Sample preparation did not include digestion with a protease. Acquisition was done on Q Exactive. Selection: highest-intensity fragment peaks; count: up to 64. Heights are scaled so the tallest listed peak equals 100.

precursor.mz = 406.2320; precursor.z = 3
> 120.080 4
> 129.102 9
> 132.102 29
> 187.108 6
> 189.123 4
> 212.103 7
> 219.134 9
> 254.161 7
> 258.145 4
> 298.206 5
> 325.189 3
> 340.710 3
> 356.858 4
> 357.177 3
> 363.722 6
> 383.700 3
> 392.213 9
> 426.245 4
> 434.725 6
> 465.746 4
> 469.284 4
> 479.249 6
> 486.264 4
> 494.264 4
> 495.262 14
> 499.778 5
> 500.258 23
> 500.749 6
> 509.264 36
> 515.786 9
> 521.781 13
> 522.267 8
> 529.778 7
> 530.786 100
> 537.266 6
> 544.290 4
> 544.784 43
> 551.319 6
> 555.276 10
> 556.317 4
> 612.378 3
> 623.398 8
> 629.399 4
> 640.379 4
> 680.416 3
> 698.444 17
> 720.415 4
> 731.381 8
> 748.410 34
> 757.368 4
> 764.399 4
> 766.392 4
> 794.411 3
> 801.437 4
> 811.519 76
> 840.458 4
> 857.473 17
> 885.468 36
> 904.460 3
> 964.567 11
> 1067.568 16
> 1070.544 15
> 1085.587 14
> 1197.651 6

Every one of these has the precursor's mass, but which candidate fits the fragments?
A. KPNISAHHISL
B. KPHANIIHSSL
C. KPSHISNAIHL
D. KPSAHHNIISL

A (KPNISAHHISL).

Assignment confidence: 0.95
Ion assignments:
y1	132.102
y2	219.134
internal-PNI	325.189
b8-NH3²⁺	434.725
b9²⁺	499.778
a7	720.415
b7-NH3	731.381
b7	748.410
y7	764.399
a8	857.473
b8	885.468
b10-H2O	1067.568
b10	1085.587